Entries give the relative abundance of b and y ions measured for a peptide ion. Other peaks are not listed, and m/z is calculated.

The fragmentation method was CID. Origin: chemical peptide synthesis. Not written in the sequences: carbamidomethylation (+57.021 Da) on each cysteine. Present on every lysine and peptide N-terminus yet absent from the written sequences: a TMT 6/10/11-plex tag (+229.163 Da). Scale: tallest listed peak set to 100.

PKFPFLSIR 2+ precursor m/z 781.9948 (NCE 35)
288.203 (I=5) = y2
366.724 (I=1) = y6²⁺
375.235 (I=8) = y3
440.258 (I=3) = y7²⁺
464.805 (I=5) = b4²⁺
488.319 (I=10) = y4
538.339 (I=32) = b5²⁺
594.881 (I=70) = b6²⁺
618.887 (I=14) = y8²⁺
635.388 (I=10) = y5
638.397 (I=100) = b7²⁺
684.481 (I=42) = b2
694.939 (I=45) = b8²⁺
732.440 (I=86) = y6
831.549 (I=51) = b3
879.509 (I=48) = y7
928.602 (I=4) = b4
1075.670 (I=18) = b5
1188.755 (I=31) = b6
1236.767 (I=7) = y8
1275.786 (I=25) = b7
1388.871 (I=39) = b8

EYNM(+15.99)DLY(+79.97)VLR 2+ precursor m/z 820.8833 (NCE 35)
288.203 (I=3) = y2
359.213 (I=14) = b1
387.271 (I=3) = y3
522.276 (I=9) = b2
630.301 (I=5) = y4
636.319 (I=14) = b3
743.385 (I=100) = y5
783.354 (I=7) = b4
858.412 (I=8) = y6
898.381 (I=54) = b5
1005.448 (I=5) = y7
1011.465 (I=8) = b6
1119.490 (I=9) = y8
1254.495 (I=7) = b7
1282.554 (I=10) = y9
1353.564 (I=7) = b8
1466.648 (I=12) = b9

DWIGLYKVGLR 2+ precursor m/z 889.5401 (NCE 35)
345.197 (I=37) = b1
444.293 (I=4) = y4
531.276 (I=23) = b2
539.353 (I=1) = y7²⁺
567.863 (I=7) = y8²⁺
624.406 (I=4) = y9²⁺
644.361 (I=18) = b3
667.897 (I=11) = b7²⁺
701.382 (I=19) = b4
717.431 (I=100) = b8²⁺
745.942 (I=11) = b9²⁺
801.551 (I=13) = y5
802.484 (I=19) = b10²⁺
814.466 (I=17) = b5
964.614 (I=15) = y6
977.529 (I=8) = b6
1077.698 (I=7) = y7
1134.720 (I=51) = y8
1247.804 (I=17) = y9
1334.787 (I=5) = b7
1433.856 (I=24) = b8
1490.877 (I=2) = b9
1603.961 (I=8) = b10